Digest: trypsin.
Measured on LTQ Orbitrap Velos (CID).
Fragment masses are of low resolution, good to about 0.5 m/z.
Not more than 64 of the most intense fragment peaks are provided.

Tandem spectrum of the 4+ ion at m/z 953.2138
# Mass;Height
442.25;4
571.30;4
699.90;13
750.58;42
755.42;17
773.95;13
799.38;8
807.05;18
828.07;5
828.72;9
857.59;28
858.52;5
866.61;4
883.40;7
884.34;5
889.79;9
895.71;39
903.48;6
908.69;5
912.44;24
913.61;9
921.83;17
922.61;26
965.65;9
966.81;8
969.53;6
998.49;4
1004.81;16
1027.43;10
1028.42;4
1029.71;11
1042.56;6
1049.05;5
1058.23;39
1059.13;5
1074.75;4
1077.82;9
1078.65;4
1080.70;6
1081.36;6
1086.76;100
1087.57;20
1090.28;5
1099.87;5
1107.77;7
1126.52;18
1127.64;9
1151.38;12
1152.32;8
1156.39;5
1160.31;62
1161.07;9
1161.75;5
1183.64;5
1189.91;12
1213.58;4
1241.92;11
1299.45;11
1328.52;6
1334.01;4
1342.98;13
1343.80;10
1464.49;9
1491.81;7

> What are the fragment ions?
442.25 y8(2+)
571.30 b5
699.90 y13(2+) or y20-18(3+)
750.58 y14(2+)
755.42 y7
773.95 y22(3+)
799.38 b7
807.05 y15(2+)
857.59 y16(2+)
883.40 y8
884.34 y8 13C
895.71 y25(3+)
912.44 b8
913.61 b8 13C
921.83 y17(2+)
965.65 y18(2+)
1004.81 y28(3+)
1027.43 b9
1028.42 b9 13C
1029.71 y19(2+)
1058.23 y20(2+)
1080.70 y30(3+)
1086.76 y21(2+)
1126.52 b10
1127.64 b10 13C
1160.31 y22(2+)
1189.91 y33(3+)
1213.58 b11
1241.92 y23(2+)
1299.45 y24(2+)
1328.52 b12
1342.98 y25(2+)
1464.49 b27(2+)
1491.81 b13

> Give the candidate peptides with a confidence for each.
DQLDVDLLDVSDYFGGQSETITSNSQVKPVPASER
Probability: 0.99

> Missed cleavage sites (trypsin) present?
No.

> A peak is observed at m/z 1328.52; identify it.
The ion b12 accounts for m/z 1328.52: the first 12 residues (DQLDVDLLDVSD), charge 1+.

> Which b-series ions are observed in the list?
b5, b7, b8, b9, b10, b11, b12, b13 and b27.